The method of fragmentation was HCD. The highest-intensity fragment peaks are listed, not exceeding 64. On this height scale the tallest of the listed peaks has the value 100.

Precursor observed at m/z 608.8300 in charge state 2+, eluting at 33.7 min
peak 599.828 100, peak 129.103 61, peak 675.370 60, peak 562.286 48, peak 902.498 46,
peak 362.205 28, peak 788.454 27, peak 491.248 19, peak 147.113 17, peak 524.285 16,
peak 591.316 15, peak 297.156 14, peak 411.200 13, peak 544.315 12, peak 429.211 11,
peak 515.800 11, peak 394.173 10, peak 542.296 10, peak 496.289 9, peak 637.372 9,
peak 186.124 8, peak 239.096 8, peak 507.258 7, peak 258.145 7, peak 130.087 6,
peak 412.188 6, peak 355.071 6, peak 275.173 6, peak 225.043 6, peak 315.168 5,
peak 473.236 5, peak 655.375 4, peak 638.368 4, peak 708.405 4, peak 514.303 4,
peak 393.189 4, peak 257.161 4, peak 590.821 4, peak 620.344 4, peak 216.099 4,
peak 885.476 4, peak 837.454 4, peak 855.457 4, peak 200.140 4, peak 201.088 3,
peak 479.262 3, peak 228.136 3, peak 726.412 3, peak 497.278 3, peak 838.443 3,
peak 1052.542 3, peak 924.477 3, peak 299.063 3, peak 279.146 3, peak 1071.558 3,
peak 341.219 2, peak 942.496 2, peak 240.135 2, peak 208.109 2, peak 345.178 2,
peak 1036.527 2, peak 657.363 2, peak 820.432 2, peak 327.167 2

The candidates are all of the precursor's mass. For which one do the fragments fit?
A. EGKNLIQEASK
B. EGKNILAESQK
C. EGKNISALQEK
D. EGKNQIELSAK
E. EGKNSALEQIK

B, namely EGKNILAESQK. Matched b and y ions stand at 11 for A, 17 for B, 9 for C, 7 for D and 7 for E.

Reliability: probable, 90%
Annotation:
147.113	y1 +K
275.173	y2 +Q
362.205	y3 +S
491.248	y4 +E
562.286	y5 +A
675.370	y6 +L
788.454	y7 +I
902.498	y8 +N
515.800	y9^2+ +K
544.315	y10^2+ +G
315.168	b3 +EGK
429.211	b4 +N
542.296	b5 +I
655.375	b6 +L
726.412	b7 +A
855.457	b8 +E
942.496	b9 +S
129.103	y1-H2O
130.087	y1-NH3
257.161	y2-H2O
258.145	y2-NH3
345.178	y3-NH3
473.236	y4-H2O
657.363	y6-H2O
885.476	y8-NH3
297.156	b3-H2O
411.200	b4-H2O
412.188	b4-NH3
524.285	b5-H2O
637.372	b6-H2O
708.405	b7-H2O
837.454	b8-H2O
924.477	b9-H2O
1052.542	b10-H2O
514.303	a5
599.828	precursor-H2O^2+
186.124	internal GK
200.140	internal NI-CO
201.088	internal AE
216.099	internal SQ
228.136	internal NI
341.219	internal NIL